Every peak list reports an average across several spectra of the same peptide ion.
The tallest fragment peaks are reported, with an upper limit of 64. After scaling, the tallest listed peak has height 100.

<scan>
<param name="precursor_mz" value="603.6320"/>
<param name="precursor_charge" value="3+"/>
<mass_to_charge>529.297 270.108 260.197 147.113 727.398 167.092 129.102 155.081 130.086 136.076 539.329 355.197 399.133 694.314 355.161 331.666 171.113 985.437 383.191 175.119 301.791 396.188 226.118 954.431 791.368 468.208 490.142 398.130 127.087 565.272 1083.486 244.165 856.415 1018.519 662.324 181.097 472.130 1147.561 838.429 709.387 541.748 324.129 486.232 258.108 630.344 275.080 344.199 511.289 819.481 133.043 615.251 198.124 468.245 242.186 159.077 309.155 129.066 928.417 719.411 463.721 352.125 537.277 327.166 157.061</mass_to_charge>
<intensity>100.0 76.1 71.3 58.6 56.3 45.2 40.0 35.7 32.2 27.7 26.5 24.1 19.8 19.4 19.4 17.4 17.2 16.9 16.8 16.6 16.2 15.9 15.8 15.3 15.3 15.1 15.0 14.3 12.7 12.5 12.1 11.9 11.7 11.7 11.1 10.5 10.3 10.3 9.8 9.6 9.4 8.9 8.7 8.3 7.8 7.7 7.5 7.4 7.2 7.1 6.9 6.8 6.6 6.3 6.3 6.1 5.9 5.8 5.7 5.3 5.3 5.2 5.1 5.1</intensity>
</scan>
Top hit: PGAEIH[Carbamidomethyl]EYQPTPGDIK (prob. 99%)
Mods: carbamidomethylation on H6; Theoretical neutral mass: 1807.8741 Da; Share of listed intensity explained: 70%
Ion assignments:
a(2): 127.087
GA internal: 129.066
y(1)-H2O: 129.102
y(1)-NH3: 130.086
imm Y: 136.076
y(1): 147.113
b(2): 155.081
a(3): 198.124
b(3): 226.118
y(2)-H2O: 242.186
GAE internal: 258.108
y(2): 260.197
PGD internal: 270.108
H[Carbamidomethyl]E internal: 324.129
a(4): 327.166
b(6) 2+: 331.666
b(4): 355.161
y(7)-H2O 2+: 355.197
PGDI internal: 383.191
b(7) 2+: 396.188
PTPGD internal: 468.208
b(5): 468.245
y(5)-H2O: 511.289
y(5): 529.297
b(9) 2+: 541.748
H[Carbamidomethyl]EYQ internal: 615.251
y(6): 630.344
b(6): 662.324
y(7)-H2O: 709.387
y(7): 727.398
b(7): 791.368
y(8)-NH3: 838.429
y(15) 2+: 856.415
b(8): 954.431
y(9): 1018.519
y(10): 1147.561

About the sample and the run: The biological material was derived from Escherichia coli. Peptides were fragmented with HCD.